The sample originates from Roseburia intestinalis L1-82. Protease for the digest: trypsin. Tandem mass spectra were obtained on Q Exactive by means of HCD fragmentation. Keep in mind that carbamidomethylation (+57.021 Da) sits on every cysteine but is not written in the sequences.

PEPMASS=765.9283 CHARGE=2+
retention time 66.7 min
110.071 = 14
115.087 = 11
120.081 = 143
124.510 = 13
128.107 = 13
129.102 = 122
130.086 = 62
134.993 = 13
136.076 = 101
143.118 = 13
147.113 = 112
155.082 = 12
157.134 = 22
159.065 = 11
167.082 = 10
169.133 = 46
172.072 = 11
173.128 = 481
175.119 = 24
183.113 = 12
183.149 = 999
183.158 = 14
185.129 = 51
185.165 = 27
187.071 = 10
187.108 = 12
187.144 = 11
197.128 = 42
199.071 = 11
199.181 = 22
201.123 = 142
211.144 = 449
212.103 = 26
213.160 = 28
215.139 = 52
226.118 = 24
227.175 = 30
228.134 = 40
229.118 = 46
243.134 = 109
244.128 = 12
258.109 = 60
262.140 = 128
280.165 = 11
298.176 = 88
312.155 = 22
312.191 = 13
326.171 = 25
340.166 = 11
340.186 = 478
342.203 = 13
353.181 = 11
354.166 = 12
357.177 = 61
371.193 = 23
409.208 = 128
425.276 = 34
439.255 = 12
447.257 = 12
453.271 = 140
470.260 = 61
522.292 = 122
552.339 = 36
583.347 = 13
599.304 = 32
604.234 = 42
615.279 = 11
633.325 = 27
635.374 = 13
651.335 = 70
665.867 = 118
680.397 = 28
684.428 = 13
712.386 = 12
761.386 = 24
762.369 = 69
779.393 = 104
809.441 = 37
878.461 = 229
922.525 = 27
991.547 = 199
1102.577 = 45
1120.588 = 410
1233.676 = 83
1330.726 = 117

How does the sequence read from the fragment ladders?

The neutral mass of the precursor (m/z 765.9283, 2+) is 1529.842 Da.

The y ladder begins at 19.018 (water plus a proton) and is read from the C-terminus:
y1 147.113: +128.095 = K
y2 262.140: +115.027 = D
y3 409.208: +147.068 = F
y4 522.292: +113.084 = L/I
y5 651.335: +129.043 = E
y6 779.393: +128.058 = Q
y7 878.461: +99.068 = V
y8 991.547: +113.086 = L/I
y9 1120.588: +129.041 = E
y10 1233.676: +113.088 = L/I
y11 1330.726: +97.050 = P
Beyond the last y ion, up to the whole peptide (MH+): 200.12 = a gap that may be L/I + S, or T + V (this step gives no order)

Stepping through the b ions from the N-terminus, beginning from a proton (1.007):
b2 201.123: +200.116 = a gap that may be L/I + S, or T + V (this step gives no order)
b3 298.176: +97.053 = P

Reading, N- to C-terminus: <gap 200.116>PLELVQELFDK (unresolved stretches are given as masses). I and L are not distinguished.

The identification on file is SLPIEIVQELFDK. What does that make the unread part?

200.116 Da is SL, whose residues add up to 200.116.
Its calculated mass is 1529.834 Da, and the precursor gives 1529.842.

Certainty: high
What each peak is: 120.081 is imm(F) | 129.102 is y1-H2O | 130.086 is y1-NH3 | 147.113 is y1 | 173.128 is a2 | 183.113 is b2-H2O | 183.149 is internal LP-CO | 185.165 is internal IV-CO | 201.123 is b2 | 211.144 is internal LP | 213.160 is internal IV | 215.139 is internal IE-CO | 228.134 is internal VQ | 243.134 is internal IE | 244.128 is y2-H2O | 258.109 is internal QE | 262.140 is y2 | 280.165 is b3-H2O | 298.176 is b3 | 340.186 is internal PIE | 342.203 is internal EIV | 353.181 is internal QEL-H2O | 357.177 is internal VQE | 371.193 is internal QEL | 409.208 is y3 | 453.271 is internal LPIE | 470.260 is internal EIVQ | 522.292 is y4 | 552.339 is internal PIEIV | 633.325 is y5-H2O | 635.374 is b6-H2O | 651.335 is y5 | 665.867 is y11++ | 680.397 is internal PIEIVQ | 761.386 is y6-H2O | 762.369 is y6-NH3 | 779.393 is y6 | 878.461 is y7 | 991.547 is y8 | 1102.577 is y9-H2O | 1120.588 is y9 | 1233.676 is y10 | 1330.726 is y11